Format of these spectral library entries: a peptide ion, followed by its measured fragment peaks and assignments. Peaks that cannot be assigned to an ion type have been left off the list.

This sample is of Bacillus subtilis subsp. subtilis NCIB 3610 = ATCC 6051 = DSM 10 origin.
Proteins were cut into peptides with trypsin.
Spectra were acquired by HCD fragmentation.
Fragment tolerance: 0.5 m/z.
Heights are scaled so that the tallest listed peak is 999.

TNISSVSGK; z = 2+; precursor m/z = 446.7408
* 204.12|162 [y2]
* 216.14|828 [b2]
* 273.14|41 [y3-18]
* 291.15|491 [y3]
* 301.19|56 [a3]
* 311.11|41 [b3-18]
* 329.21|54 [b3]
* 390.25|104 [y4]
* 391.16|39 [y4 13C]
* 399.13|99 [b4-17]
* 477.20|403 [y5]
* 478.17|79 [y5 13C]
* 546.26|58 [y6-18]
* 564.21|999 [y6]
* 565.18|168 [y6 13C]
* 677.26|599 [y7]
* 678.29|153 [y7 13C]
* 718.36|52 [a8]
* 774.33|78 [y8-17]
* 791.27|94 [y8]
ID confidence: 99%